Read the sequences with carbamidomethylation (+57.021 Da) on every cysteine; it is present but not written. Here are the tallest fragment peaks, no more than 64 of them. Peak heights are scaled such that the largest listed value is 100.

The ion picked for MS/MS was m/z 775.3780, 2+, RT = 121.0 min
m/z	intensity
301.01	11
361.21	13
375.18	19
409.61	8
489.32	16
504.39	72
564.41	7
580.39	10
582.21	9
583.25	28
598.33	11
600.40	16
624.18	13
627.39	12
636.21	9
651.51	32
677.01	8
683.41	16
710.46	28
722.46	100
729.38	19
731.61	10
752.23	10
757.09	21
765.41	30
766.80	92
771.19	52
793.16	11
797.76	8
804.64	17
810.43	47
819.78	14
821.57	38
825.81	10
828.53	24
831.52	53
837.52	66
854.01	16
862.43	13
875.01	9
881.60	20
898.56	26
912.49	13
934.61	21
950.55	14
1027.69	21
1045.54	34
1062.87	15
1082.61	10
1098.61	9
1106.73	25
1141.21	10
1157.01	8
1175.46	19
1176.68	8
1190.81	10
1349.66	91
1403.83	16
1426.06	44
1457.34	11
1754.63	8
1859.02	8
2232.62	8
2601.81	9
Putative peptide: SLNEGDLVAFEVEK [99%]
Chemical formula: C68H108N16O25; Calculated monoisotopic mass: 1548.7672 Da; Matched intensity: 43%; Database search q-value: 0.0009; From protein: Major cold shock protein (cspA2, A0A975GGD3); Species: Desulfonema limicola; Observed mass: 1548.741 Da
Fragment matches: y3 (375.18) | y4 (504.39) | b6-H2O (598.33) | y5 (651.51) | y6 (722.46) | b7 (729.38) | precursor-H2O 2+ (766.80) | b8-H2O (810.43) | y7 (821.57) | b8 (828.53) | b9-H2O (881.60) | y8 (934.61) | y10 (1106.73) | y12 (1349.66) | b13 (1403.83)

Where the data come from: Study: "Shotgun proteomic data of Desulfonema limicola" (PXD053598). The biological material was derived from Desulfonema limicola str. Jadebusen. Cell pellets lysed in urea/thiourea buffer, reduced, alkylated, trypsin in-solution digest; 1 µg peptides on nanoRSLC trap plus 25 cm C18 column, 240-min gradient, captive spray ESI positive, amaZon speed ETD ion trap, top-20 MS/MS. The sample: strain: Jadebusen; material: cells; extract: whole-cell urea/thiourea lysate, tryptic in-solution digest (shotgun). Enzymatic digestion was performed using trypsin. Mass spectrometer: Bruker Daltonics amaZon series. Low-resolution MS/MS; allow 0.5 m/z on fragment masses.